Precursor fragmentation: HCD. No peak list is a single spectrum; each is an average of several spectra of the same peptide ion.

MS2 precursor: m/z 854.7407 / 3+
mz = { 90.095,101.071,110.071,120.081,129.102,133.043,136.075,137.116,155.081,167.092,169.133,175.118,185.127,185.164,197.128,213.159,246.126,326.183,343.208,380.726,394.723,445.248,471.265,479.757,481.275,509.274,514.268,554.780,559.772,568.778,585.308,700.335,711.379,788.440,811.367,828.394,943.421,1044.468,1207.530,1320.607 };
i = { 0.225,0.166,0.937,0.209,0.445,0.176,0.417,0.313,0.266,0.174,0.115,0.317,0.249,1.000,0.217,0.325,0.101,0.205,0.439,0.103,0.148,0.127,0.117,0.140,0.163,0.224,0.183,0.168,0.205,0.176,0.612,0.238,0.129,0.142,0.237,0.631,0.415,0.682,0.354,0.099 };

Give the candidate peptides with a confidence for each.
  LVA[Trimethyl]M[Oxidation]GGIGHTSC[Carbamidomethyl]LYTDQDNQPAR | 98%

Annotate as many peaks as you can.
mz,ion
101.071,immonium Q
110.071,immonium H
133.043,immonium C(cam)
136.075,immonium Y
175.118,y1
185.164,a2
213.159,b2
326.183,y3-NH3
343.208,y3
471.265,y4
585.308,y5
700.335,y6
811.367,y7-NH3
828.394,y7
943.421,y8
1044.468,y9
1207.530,y10
1320.607,y11